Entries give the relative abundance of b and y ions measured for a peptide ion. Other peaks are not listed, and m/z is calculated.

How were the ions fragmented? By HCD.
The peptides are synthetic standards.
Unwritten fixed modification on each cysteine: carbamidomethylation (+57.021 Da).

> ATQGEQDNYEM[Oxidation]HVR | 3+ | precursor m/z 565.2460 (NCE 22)
173.092=24[b2] 175.119=2[y1] 206.127=1[y3++] 274.187=1[y2] 279.644=1[y4++] 301.151=4[b3] 344.166=1[y5++] 358.172=3[b4] 411.246=1[y3] 425.697=2[y6++]
482.719=5[y7++] 487.215=2[b5] 540.232=7[y8++] 558.282=2[y4] 604.262=11[y9++] 615.273=1[b6] 668.783=9[y10++] 687.324=2[y5] 697.294=100[y11++] 710.775=1[b12++]
730.300=1[b7] 760.310=1[b13++] 761.323=63[y12++] 811.847=2[y13++] 844.343=1[b8] 850.388=1[y6] 964.431=1[y7] 1007.406=1[b9] 1079.458=1[y8] 1207.516=1[y9]

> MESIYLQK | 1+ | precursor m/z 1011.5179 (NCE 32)
261.090=31[b2] 275.171=51[y2] 348.122=39[b3] 388.255=100[y3] 461.206=43[b4] 551.319=97[y4] 624.270=26[b5] 737.354=17[b6]

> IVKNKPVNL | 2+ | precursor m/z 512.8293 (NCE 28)
132.102=2[y1] 213.160=29[b2] 246.145=15[y2] 341.255=2[b3] 345.213=1[y3] 390.261=2[b7++] 406.753=75[y7++] 442.266=20[y4] 447.282=11[b8++] 455.298=5[b4]
456.287=61[y8++] 570.361=8[y5] 583.393=6[b5] 680.445=1[b6] 684.404=37[y6] 779.514=15[b7] 812.499=100[y7] 893.557=3[b8] 911.567=13[y8]

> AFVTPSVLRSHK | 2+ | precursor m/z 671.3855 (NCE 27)
147.113=9[y1] 219.113=38[b2] 318.181=28[b3] 419.229=26[b4] 462.275=40[y8++] 512.799=39[y9++] 527.305=3[y4] 562.333=24[y10++] 598.333=4[b11++] 635.867=6[y11++]
640.389=6[y5] 826.489=5[y7] 923.542=100[y8] 1024.590=27[y9] 1123.658=7[y10] 1195.658=4[b11]

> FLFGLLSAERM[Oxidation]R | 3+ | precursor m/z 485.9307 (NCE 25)
175.119=1[y1] 239.631=1[y3++] 261.160=11[b2] 322.154=1[y2] 339.671=1[y5++] 383.187=1[y6++] 408.228=1[b3] 439.729=2[y7++] 465.250=1[b4] 478.255=1[y3]
496.271=2[y8++] 524.782=18[y9++] 578.334=1[b5] 598.316=100[y10++] 654.858=10[y11++] 765.367=1[y6]

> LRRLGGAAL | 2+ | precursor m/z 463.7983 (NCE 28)
132.102=8[y1] 203.139=9[y2] 270.192=2[b2] 274.176=1[y3] 298.703=1[b5++] 327.214=1[b6++] 362.732=3[b7++] 388.219=1[y5] 398.251=8[b8++] 407.256=100[y8++]
426.294=2[b3] 501.303=1[y6] 657.404=3[y7] 724.458=1[b7] 813.505=1[y8]

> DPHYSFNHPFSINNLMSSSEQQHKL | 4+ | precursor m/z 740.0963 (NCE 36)
132.102=7[y1] 213.087=5[b2] 260.197=30[y2] 350.146=25[b3] 391.711=3[y6++] 397.256=47[y3] 435.227=11[y7++] 478.743=16[y8++] 481.554=3[b12+++] 499.709=7[b8++]
513.209=9[b4] 519.569=2[b13+++] 522.259=23[y9++] 525.314=10[y4] 557.583=3[b14+++] 587.780=9[y10++] 600.241=2[b5] 621.770=6[b10++] 644.322=3[y11++] 653.373=12[y5]
653.991=4[y17+++] 665.286=22[b11++] 701.343=2[y12++] 721.828=56[b12++] 747.310=7[b6] 778.849=100[b13++] 782.416=11[y6] 835.871=40[b14++] 861.353=6[b7] 869.448=25[y7]
892.413=6[b15++] 956.480=22[y8] 998.411=8[b8] 1043.512=68[y9] 1174.552=25[y10]

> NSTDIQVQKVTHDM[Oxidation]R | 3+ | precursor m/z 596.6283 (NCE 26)
202.082=29[b2] 322.154=19[y2] 418.157=7[b4] 437.181=3[y3] 451.729=3[y7++] 515.759=7[y8++] 531.241=2[b5] 565.293=13[y9++] 574.240=8[y4] 629.322=31[y10++]
675.288=9[y5] 685.864=25[y11++] 733.865=3[b13++] 743.378=54[y12++] 758.368=3[b7] 774.356=4[y6] 793.901=100[y13++] 837.417=31[y14++]

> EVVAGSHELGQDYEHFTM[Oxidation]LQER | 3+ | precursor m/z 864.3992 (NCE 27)
175.119=51[y1] 229.118=100[b2] 328.187=46[b3] 432.220=27[y3] 539.261=43[y8++] 680.336=21[b7] 685.314=31[y10++] 793.387=52[y6] 809.379=24[b8] 826.371=49[b15++]
835.367=29[y13++] 891.909=26[y14++] 922.463=26[b9] 940.456=52[y7] 956.431=42[y15++] 1024.960=50[y16++] 1096.987=45[y18++] 1132.505=68[y19++] 1182.040=35[y20++] 1484.647=25[y11]
1514.676=34[b14]